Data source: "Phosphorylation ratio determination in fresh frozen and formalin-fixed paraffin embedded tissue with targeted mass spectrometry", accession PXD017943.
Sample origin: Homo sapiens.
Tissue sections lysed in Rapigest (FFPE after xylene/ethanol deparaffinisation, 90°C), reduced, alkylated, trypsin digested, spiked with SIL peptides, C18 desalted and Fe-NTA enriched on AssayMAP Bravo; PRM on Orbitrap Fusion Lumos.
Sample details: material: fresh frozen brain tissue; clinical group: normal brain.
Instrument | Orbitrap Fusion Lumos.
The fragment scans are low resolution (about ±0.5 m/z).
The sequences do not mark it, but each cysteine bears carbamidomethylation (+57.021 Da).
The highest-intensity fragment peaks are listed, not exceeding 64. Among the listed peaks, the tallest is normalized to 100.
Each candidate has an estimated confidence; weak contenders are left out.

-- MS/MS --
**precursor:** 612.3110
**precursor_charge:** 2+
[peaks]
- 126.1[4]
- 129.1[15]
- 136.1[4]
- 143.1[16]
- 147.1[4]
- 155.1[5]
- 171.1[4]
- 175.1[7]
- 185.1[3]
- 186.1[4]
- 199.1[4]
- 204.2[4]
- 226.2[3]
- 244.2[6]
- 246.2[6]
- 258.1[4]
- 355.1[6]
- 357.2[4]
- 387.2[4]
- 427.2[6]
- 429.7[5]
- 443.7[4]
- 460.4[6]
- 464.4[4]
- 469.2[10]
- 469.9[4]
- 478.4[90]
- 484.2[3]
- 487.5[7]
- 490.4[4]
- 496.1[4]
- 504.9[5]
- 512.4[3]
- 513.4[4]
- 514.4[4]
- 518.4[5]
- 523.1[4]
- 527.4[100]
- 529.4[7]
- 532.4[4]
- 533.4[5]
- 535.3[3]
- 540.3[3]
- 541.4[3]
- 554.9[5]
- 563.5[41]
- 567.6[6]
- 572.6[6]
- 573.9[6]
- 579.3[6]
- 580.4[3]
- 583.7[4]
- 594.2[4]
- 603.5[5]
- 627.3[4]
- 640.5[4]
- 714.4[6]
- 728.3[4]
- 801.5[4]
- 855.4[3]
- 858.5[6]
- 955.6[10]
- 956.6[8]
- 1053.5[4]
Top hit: GLPGSGKS[Phospho]TLAR
Confidence: toss-up, 60%
Other possibilities: GLPGSGKST[Phospho]LAR - long shot, 35%
The site of the modification is ambiguous.
Source protein: 2',3'-cyclic-nucleotide 3'-phosphodiesterase (CNP, P09543) | Residues: 57-68 | Taxon: Homo sapiens | Measured neutral mass: 1222.607 Da
Interpreted peaks (top candidate): {"a2": 143.1, "b2": 171.1, "y1": 175.1, "y2": 246.2, "y4": 460.4, "b6": 469.2, "y10-98^2": 478.4, "y10^2": 527.4, "y5-98": 529.4, "p-98^2": 563.5, "b7-18": 579.3, "y5": 627.3, "y7-98": 714.4, "y8-98": 801.5, "y9-98": 858.5, "y10-98": 955.6, "y10": 1053.5}